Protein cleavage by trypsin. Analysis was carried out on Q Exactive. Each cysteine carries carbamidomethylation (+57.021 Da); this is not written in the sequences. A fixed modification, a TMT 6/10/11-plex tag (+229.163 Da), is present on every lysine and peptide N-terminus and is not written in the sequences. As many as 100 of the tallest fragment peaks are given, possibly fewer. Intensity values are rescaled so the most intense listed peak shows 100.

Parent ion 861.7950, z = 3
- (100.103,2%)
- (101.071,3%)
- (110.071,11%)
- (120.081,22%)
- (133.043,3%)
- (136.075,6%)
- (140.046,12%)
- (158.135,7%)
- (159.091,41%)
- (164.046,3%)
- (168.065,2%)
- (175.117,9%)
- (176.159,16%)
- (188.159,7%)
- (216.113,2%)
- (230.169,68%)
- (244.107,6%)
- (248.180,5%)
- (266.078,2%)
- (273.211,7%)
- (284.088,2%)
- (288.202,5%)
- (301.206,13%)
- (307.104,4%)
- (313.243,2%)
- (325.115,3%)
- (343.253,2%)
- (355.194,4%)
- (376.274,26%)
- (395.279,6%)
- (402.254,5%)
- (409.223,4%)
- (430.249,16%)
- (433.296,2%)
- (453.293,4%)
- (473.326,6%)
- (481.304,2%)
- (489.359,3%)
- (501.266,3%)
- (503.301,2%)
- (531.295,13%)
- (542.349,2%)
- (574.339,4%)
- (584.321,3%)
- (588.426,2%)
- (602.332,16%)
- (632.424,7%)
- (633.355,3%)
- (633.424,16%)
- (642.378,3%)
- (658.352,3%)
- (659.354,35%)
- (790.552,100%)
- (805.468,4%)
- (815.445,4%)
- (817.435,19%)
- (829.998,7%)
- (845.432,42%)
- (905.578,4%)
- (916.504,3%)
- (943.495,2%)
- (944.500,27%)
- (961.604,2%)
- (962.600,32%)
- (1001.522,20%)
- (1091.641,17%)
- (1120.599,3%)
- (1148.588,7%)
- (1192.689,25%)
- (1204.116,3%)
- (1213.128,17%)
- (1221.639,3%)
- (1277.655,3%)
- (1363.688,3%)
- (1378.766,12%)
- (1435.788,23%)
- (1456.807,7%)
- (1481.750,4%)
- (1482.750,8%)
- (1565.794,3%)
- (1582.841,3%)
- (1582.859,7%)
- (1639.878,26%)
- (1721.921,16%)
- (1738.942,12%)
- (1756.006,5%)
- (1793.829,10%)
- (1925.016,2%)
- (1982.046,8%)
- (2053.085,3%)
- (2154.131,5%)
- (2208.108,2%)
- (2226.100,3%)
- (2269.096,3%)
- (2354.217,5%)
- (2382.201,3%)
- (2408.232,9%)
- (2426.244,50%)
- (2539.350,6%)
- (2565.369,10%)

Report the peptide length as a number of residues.
Number of residues: 18.

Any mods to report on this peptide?
No modifications to list.

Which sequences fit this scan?
AETAGWVGFGWTEGDGKK (99%)

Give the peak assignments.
{"790.552": "y(3)", "230.169": "intact tag", "845.432": "b(6)", "159.091": "immonium W", "659.354": "b(5)", "962.600": "y(5)", "944.500": "b(7)", "376.274": "y(1)", "1639.878": "y(11)", "1192.689": "y(7)", "1435.788": "y(9)", "120.081": "immonium F", "1001.522": "b(8)", "817.435": "a(6)", "1091.641": "y(6)", "1721.921": "y(12)-NH3", "602.332": "b(4)", "430.249": "b(2)", "531.295": "b(3)", "301.206": "b(1)", "1378.766": "y(8)", "1738.942": "y(12)", "1793.829": "b(15)", "1982.046": "y(14)", "1148.588": "b(9)", "273.211": "a(1)", "1582.859": "y(10)", "244.107": "int GW", "2154.131": "y(16)", "402.254": "a(2)", "453.293": "y(4) 2+", "905.578": "y(4)", "574.339": "a(4)", "2053.085": "y(15)", "1120.599": "a(9)", "916.504": "a(7)", "584.321": "b(4)-H2O", "1925.016": "y(13)", "2208.108": "b(17)", "216.113": "int GW-CO", "503.301": "a(3)"}